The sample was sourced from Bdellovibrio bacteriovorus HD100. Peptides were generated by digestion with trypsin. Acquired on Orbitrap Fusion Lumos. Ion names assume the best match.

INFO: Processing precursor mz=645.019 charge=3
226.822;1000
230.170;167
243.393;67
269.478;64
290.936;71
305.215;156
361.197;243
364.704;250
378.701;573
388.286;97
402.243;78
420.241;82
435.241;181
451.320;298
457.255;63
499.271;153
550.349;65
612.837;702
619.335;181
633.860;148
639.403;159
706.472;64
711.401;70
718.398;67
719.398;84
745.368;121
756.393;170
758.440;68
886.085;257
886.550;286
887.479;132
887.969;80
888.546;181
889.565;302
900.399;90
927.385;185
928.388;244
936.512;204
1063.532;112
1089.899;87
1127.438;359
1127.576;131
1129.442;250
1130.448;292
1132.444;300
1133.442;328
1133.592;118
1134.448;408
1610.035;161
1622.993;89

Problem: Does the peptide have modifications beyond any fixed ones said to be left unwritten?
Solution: Yes: a TMTpro tag on the N-terminus and a TMTpro tag on K11.

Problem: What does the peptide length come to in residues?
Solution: Residue count: 11.

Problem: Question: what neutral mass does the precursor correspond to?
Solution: 1932.035 Da, calculated as (m/z − 1.00728) × 3.

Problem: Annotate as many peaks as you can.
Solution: {"y(1)": 451.320, "y(3)": 711.401, "y(5)": 936.512, "b(3)": 619.335, "b(4)": 756.393, "b(4)++": 378.701, "b(5)++": 435.241, "b(6)++": 499.271, "whole tag": 305.215}

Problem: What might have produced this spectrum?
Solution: [+304.2071]-GQEHLQPQMEK[+304.2071]
Probability correct: 0.99

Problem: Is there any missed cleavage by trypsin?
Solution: Missed cleavages: none.

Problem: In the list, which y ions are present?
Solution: y1, y3 and y5.

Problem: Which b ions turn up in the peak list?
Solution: b3, b4, b5 and b6.